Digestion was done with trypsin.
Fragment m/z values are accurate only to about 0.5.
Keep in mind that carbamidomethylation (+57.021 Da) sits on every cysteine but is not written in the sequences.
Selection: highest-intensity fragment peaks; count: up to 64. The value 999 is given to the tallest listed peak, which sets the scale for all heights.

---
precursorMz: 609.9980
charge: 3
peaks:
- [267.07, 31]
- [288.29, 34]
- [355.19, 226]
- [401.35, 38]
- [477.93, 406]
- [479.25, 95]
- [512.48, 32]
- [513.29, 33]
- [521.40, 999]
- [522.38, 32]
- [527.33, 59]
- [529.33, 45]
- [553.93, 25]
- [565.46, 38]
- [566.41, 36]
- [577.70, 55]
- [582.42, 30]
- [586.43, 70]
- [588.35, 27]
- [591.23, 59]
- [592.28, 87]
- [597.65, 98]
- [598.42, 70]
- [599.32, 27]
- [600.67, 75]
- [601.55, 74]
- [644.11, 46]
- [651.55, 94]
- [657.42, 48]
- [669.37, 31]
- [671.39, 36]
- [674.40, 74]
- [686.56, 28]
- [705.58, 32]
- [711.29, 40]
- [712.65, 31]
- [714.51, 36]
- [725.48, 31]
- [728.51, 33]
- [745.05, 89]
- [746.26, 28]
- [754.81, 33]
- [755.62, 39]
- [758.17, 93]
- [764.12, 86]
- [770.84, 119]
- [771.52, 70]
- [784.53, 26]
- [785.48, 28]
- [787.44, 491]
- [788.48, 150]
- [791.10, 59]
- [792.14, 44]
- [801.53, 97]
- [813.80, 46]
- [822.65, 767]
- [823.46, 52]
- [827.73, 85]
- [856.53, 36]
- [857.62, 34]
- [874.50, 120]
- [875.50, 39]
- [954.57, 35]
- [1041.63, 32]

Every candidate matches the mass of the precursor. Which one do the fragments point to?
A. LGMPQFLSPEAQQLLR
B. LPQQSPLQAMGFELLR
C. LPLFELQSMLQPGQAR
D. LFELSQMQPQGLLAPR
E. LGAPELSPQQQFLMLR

The answer is LGMPQFLSPEAQQLLR, option A.

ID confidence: very high, 99%
Peak identities:
288.29,y2
401.35,y3
477.93,y8++
521.40,y9++
527.33,b5
529.33,y4
651.55,y11++
674.40,b6
728.51,y6
764.12,y13++
770.84,b14++
787.44,b7
788.48,b7 M+1
827.73,b15++
874.50,b8
875.50,b8 M+1
1041.63,y9